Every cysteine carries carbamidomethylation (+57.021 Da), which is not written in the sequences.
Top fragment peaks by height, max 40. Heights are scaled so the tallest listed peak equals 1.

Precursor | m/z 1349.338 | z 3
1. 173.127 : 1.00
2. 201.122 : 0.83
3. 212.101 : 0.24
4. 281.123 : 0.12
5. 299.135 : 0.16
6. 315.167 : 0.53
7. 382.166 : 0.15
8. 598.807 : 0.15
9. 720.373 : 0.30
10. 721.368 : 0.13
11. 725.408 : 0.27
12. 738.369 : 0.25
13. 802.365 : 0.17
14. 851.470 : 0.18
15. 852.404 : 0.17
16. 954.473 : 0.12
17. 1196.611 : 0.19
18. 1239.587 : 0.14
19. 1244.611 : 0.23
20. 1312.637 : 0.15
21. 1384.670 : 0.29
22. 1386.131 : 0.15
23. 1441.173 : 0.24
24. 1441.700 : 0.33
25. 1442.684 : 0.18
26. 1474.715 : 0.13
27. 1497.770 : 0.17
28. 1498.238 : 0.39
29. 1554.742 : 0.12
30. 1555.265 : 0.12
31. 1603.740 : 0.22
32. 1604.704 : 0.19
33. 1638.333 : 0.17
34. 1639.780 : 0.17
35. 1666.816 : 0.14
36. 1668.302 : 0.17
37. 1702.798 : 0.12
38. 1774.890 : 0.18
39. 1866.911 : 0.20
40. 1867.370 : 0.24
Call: TVNPSGGTGPAIILGSFQQQNYLVEYDLENDRFGFAK, strong
PTMs: none; Formula: C182H273N47O58; Matched intensity: 58%; Backbone bonds with an ion: 13 of 36; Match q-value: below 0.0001
Ion assignments: a2 173.127, b2 201.122, int(NP) 212.101, int(NPS-H2O) 281.123, int(NPS) 299.135, b3 315.167, y10 2+ 598.807, y6 725.408, y13 2+ 802.365, y8 954.473, y10 1196.611, y34 3+ 1244.611, y21 2+ 1312.637, y23 2+ 1384.670, y24 2+ 1441.173, y12 1474.715, y13 1603.740, y28 2+ 1638.333, y29 2+ 1666.816, y14 1702.798

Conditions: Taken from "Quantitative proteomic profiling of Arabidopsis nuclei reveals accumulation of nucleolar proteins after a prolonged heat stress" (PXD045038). Sample: Arabidopsis thaliana. Conditions of this sample: strain: Col-0; material: seedling nuclei; time: 15-day-old seedlings; medium: MS medium with 1% sucrose; extract: nuclear protein extract. Digestion: trypsin. MS used: Q Exactive Plus.